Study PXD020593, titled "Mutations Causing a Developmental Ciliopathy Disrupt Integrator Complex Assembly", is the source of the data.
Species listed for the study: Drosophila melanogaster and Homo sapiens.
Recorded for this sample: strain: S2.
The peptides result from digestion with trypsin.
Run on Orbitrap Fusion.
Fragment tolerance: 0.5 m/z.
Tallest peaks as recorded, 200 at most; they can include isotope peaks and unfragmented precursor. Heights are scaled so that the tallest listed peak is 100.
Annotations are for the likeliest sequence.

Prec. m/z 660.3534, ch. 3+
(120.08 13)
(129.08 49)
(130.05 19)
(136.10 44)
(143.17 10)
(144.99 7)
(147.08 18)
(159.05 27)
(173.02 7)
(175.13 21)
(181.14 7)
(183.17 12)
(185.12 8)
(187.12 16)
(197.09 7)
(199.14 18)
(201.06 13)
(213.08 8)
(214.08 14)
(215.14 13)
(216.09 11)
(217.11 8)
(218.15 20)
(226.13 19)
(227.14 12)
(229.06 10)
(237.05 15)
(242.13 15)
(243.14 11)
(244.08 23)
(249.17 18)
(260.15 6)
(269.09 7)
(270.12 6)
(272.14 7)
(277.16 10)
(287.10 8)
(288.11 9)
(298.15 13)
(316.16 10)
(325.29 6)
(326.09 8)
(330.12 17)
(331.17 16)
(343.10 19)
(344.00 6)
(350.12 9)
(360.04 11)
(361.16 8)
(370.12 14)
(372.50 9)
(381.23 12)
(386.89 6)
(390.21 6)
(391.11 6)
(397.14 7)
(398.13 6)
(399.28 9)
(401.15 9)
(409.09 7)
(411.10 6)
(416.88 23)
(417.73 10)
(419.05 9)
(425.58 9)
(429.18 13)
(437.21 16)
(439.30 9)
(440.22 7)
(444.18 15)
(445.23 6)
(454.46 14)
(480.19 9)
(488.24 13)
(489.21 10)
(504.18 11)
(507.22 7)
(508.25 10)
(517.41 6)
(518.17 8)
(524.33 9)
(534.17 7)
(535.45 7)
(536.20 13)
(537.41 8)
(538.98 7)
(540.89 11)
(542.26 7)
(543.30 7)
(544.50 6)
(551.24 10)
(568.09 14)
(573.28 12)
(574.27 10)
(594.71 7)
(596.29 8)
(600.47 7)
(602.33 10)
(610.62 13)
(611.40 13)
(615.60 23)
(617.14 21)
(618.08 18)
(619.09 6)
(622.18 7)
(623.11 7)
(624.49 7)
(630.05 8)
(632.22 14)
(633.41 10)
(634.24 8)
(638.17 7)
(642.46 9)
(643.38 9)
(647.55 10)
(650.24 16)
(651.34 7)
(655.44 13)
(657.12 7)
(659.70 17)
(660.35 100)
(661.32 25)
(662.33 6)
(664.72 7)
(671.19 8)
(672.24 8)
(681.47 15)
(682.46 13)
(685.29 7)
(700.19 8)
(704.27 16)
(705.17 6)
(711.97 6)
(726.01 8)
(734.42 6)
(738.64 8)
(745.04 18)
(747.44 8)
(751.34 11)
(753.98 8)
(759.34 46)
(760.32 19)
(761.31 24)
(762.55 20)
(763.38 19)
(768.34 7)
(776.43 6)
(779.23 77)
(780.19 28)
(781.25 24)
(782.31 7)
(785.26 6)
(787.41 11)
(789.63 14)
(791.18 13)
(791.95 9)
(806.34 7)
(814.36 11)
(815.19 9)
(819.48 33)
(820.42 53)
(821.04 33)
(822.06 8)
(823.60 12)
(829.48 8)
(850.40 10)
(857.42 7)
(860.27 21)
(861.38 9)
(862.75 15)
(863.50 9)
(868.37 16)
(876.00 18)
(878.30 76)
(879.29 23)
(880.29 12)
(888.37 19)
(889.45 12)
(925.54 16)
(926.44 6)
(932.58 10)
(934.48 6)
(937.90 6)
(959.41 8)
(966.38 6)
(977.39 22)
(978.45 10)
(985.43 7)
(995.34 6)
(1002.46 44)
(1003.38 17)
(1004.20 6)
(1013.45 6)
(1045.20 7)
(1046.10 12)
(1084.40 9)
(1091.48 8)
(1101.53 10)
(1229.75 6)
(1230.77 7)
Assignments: y1 at 147.08; y2 at 218.15; y3 at 331.17; y4 at 444.18; y5 at 573.28; y7 at 759.34; y8 at 888.37; y9 at 1002.46; y10 at 1101.53; y10(2+) at 551.24; y16(2+) at 876.00; y17(2+) at 925.54; b2 at 229.06; b4 at 437.21; b5 at 536.20; b6 at 650.24; b7 at 779.23; b8 at 878.30; b9 at 977.39; b10 at 1091.48; b14(2+) at 768.34; y1-H2O at 129.08; b4-H2O at 419.05; b5-H2O at 518.17; b6-H2O at 632.22; b7-H2O at 761.31; a2 or y2-NH3 at 201.06; y4 isotope at 445.23; b6 isotope at 651.34; y7 isotope at 760.32; b7 isotope at 780.19; b8 isotope at 879.29; y8 isotope at 889.45; b9 isotope at 978.45; y9 isotope at 1003.38
Top hit: EVAHVNEVVNEVSELIAK
Chance of being right: 0.99
Calculated monoisotopic mass: 1978.0371 Da | Error: +0.6 ppm | Intensity explained: 27% | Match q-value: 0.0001 | Precursor neutral mass: 1978.038 Da | Order not shown by the fragments: A3-H4, V12-S13